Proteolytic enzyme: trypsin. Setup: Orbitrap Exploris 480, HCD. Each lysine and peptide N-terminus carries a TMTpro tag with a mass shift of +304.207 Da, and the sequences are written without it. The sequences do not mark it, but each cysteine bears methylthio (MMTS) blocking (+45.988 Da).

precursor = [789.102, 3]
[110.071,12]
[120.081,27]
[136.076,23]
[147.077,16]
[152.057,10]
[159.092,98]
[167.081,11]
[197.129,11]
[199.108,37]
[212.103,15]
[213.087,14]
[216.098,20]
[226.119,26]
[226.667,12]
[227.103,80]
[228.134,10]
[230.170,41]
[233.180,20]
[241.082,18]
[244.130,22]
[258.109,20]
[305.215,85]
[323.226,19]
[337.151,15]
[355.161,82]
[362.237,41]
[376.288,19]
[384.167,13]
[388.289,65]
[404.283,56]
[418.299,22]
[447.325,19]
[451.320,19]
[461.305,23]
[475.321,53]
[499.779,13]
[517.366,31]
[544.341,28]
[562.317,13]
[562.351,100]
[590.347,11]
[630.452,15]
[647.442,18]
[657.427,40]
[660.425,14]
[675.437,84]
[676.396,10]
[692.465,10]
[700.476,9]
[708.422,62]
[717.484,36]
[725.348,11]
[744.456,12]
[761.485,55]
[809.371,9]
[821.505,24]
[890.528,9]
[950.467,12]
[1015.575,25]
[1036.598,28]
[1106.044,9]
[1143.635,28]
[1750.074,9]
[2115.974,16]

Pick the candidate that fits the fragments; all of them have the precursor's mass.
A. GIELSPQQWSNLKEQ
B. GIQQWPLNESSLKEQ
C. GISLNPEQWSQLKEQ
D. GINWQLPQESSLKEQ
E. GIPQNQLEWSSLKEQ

Answer C: GISLNPEQWSQLKEQ.

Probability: 0.99
Fragment ions: 147.08: y(1), 159.09: imm W, 258.11: y(2)-18, 305.22: intact tag, 337.15: PEQ-18 internal, 355.16: PEQ internal, 362.24: b(1), 447.33: a(2), 475.32: b(2), 544.34: b(3)-18, 562.35: b(3), 647.44: a(4), 657.43: b(4)-18, 675.44: b(4), 708.42: y(3), 761.49: SQLK internal, 821.51: y(4), 1015.58: b(7), 1036.60: y(6), 1143.64: b(8)